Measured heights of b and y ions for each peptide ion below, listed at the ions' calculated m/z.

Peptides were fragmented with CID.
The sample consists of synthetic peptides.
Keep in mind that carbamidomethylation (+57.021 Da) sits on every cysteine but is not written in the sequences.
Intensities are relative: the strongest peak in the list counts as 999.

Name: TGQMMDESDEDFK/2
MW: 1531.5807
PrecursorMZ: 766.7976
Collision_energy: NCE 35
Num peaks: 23
287.135 180 b3
294.181 160 y2
409.208 110 y3
418.175 140 b4
538.251 140 y4
549.216 200 b5
558.214 10 y9^2
653.278 140 y5
664.243 140 b6
687.763 270 y11^2
716.274 80 y12^2
740.310 460 y6
793.286 90 b7
869.352 350 y7
880.318 40 b8
984.379 999 y8
995.344 130 b9
1115.420 859 y9
1124.387 80 b10
1239.414 250 b11
1246.460 609 y10
1374.519 10 y11
1386.482 70 b12

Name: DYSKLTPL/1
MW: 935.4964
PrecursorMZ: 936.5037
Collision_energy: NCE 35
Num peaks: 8
366.130 20 b3
494.225 60 b4
571.381 40 y5
607.309 160 b5
658.413 30 y6
708.356 999 b6
805.409 40 b7
821.477 80 y7

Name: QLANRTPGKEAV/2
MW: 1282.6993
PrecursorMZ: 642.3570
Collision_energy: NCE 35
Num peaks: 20
242.150 49 b2
300.671 49 y6^2
313.187 73 b3
318.166 24 y3
427.230 24 b4
429.246 24 y8^2
483.778 24 b9^2
521.786 97 y10^2
548.299 414 b10^2
578.328 122 y11^2
583.817 999 b11^2
600.335 341 y6
684.379 317 b6
701.383 97 y7
781.432 49 b7
838.453 122 b8
857.484 73 y8
966.548 97 b9
971.527 97 y9
1042.564 219 y10

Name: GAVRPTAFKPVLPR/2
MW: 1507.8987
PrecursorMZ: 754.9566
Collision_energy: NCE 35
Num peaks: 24
272.172 50 y2
384.235 210 b4
385.256 40 y3
484.324 10 y4
513.298 30 b10^2
563.343 130 y10^2
581.377 230 y5
582.336 50 b6
619.374 30 b12^2
641.393 50 y11^2
653.373 50 b7
690.927 70 y12^2
709.472 90 y6
726.446 60 y13^2
800.441 100 b8
856.540 100 y7
927.577 70 y8
928.536 180 b9
1025.589 20 b10
1028.625 40 y9
1124.657 70 b11
1125.678 999 y10
1237.742 260 b12
1334.794 50 b13

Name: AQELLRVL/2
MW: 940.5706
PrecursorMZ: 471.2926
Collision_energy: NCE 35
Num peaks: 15
200.103 330 b2
231.170 150 y2
329.146 200 b3
356.211 270 b6^2
371.745 20 y6^2
387.271 290 y3
405.745 290 b7^2
435.774 80 y7^2
442.230 150 b4
500.355 320 y4
555.314 150 b5
613.440 340 y5
711.415 290 b6
742.482 999 y6
810.483 210 b7

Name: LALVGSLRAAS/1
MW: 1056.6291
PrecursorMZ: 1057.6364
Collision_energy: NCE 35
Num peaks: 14
397.281 80 b4
404.225 30 y4
454.302 20 b5
517.309 40 y5
541.334 50 b6
604.341 30 y6
654.419 40 b7
661.363 60 y7
760.431 50 y8
810.520 699 b8
873.515 80 y9
881.557 220 b9
944.552 30 y10
952.594 999 b10

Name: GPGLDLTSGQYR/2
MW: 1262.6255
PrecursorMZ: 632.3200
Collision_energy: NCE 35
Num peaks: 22
212.103 60 b3
325.187 130 b4
338.182 80 y2
412.717 50 y7^2
440.214 230 b5
466.241 50 y3
523.262 360 y4
526.772 30 y9^2
553.298 220 b6
555.283 10 y10^2
603.809 140 y11^2
610.294 689 y5
654.346 90 b7
711.342 999 y6
741.378 70 b8
798.399 10 b9
824.426 669 y7
926.458 40 b10
939.453 969 y8
1052.537 50 y9
1089.521 30 b11
1109.559 130 y10

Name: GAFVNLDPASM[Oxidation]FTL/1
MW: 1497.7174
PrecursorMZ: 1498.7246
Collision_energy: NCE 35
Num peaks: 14
602.330 10 b6
614.285 30 y5
717.357 20 b7
782.375 999 y7
885.446 170 b9
897.402 210 y8
972.479 140 b10
1010.486 70 y9
1119.514 250 b11
1124.529 160 y10
1223.598 70 y11
1266.582 350 b12
1367.630 390 b13
1370.666 100 y12

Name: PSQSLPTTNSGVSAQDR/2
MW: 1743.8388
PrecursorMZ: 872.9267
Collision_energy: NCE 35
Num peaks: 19
313.151 50 b3
400.183 30 b4
467.223 20 y9^2
489.242 20 y4
513.267 80 b5
576.274 90 y5
616.797 10 y12^2
675.342 20 y6
732.363 40 y7
780.884 30 y15^2
819.396 50 y8
933.438 50 y9
1034.486 40 y10
1135.534 30 y11
1169.580 30 b12
1232.587 999 y12
1345.671 40 y13
1432.703 40 y14
1570.734 20 b16